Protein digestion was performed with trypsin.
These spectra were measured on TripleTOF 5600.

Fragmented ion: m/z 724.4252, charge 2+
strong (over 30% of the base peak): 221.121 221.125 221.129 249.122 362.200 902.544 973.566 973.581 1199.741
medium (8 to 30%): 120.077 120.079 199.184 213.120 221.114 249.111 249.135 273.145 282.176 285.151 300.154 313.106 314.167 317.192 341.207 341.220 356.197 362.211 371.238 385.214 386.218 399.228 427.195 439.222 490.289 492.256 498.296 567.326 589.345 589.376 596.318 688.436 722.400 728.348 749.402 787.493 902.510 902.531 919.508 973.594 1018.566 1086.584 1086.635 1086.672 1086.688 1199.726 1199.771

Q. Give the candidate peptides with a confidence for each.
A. TFLLADVVVTELK
Confidence in the match: high, 99%
Lower-ranked matches: nothing close

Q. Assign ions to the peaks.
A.
120.08 imm(F)
221.13 a2
249.12 b2
300.15 internal-LAD
362.21 b3
490.29 y4
589.35 y5
688.44 y6
787.49 y7
902.51 y8
973.57 y9
1086.64 y10
1199.73 y11

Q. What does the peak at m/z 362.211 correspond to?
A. Identity of m/z 362.211: b3 - the first 3 residues (TFL), charge 1+.